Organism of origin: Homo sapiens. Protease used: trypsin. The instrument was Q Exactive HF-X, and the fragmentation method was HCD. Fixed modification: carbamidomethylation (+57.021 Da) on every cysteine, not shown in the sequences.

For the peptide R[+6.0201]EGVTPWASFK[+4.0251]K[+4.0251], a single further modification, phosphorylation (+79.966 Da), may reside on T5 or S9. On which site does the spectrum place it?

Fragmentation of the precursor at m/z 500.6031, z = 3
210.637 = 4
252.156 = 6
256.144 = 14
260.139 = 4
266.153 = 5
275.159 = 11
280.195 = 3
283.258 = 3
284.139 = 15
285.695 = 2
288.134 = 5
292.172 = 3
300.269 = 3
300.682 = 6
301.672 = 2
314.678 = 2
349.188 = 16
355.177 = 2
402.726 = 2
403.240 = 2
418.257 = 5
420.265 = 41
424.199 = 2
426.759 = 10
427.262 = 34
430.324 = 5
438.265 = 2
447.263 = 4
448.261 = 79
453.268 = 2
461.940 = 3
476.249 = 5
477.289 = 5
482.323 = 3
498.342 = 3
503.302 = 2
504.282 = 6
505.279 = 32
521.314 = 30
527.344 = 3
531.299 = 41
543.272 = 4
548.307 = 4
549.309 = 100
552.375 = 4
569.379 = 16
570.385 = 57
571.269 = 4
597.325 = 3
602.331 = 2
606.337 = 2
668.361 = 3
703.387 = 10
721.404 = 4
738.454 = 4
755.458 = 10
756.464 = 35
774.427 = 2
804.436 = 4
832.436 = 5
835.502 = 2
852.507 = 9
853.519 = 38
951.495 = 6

The modification resides on S9; written in full, R[+6.0201]EGVTPWAS[+79.9663]FK[+4.0251]K[+4.0251]. Ion evidence (b5²⁺ at 275.159, b5 at 549.309 and y7 at 951.495) fits S9, not T5.

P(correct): 0.99
Peak annotations: 283.258 [y2], 430.324 [y3], 597.325 [y4], 668.361 [y5], 951.495 [y7], 476.249 [y7²⁺], 292.172 [b2], 349.188 [b3], 448.261 [b4], 549.309 [b5], 275.159 [b5²⁺], 832.436 [b7], 570.385 [y5-H3PO4], 285.695 [y5-H3PO4²⁺], 756.464 [y6-H3PO4], 853.519 [y7-H3PO4], 427.262 [y7-H3PO4²⁺], 531.299 [b5-H2O], 266.153 [b5-H2O²⁺], 314.678 [b6-H2O²⁺], 420.265 [a4], 521.314 [a5], 256.144 [int(PW-CO)], 280.195 [int(FK[+4.0251])], 284.139 [int(PW)], 355.177 [int(PWA)]